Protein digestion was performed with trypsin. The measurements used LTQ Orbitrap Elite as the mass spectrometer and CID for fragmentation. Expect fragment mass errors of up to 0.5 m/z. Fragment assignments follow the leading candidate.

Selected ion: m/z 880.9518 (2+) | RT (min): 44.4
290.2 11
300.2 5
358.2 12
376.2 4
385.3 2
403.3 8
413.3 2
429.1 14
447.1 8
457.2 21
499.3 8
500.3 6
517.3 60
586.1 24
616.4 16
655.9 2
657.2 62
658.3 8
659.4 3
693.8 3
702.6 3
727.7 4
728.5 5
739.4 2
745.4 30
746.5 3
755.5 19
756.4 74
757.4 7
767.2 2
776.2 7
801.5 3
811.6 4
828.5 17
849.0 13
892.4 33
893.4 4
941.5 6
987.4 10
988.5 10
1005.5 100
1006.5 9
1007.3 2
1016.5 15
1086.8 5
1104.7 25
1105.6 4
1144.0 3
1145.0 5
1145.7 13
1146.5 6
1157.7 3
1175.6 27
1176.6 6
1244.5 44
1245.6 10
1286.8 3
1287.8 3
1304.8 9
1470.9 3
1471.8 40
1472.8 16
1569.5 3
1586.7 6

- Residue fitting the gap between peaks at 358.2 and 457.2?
  Measured gap 99.0 versus residue mass 99.1: a match to valine (V).

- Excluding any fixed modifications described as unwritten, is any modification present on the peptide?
  Yes: cyclisation to pyroglutamate on the N-terminus and oxidation on M9.

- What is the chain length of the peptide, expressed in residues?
  Number of residues: 15.

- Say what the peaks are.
  y2 at 290.2 | y3 at 403.3 | y4 at 517.3 | y5 at 616.4 | y6 at 745.4 | y7 at 892.4 | y8 at 1005.5 | y9 at 1104.7 | y10 at 1175.6 | y11 at 1304.8 | b3 at 358.2 | b4 at 457.2 | b6 at 657.2 | b7 at 756.4 | b9 at 1016.5 | b10 at 1145.7 | b11 at 1244.5 | b13 at 1471.8 | b14 at 1586.7 | y3-H2O at 385.3 | y4-H2O at 499.3 | y10-H2O at 1157.7 | b7-NH3 at 739.4 | a4 at 429.1 | b6 isotope at 658.3 | y6 isotope at 746.5 | b7 isotope at 757.4 | y7 isotope at 893.4 | y8 isotope at 1006.5 | y9 isotope at 1105.6 | b10 isotope at 1146.5 | y10 isotope at 1176.6 | b11 isotope at 1245.6 | b13 isotope at 1472.8

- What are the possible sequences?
  [Gln->pyro-Glu]-QVFVEAVIM[Oxidation]EVNLDR 0.99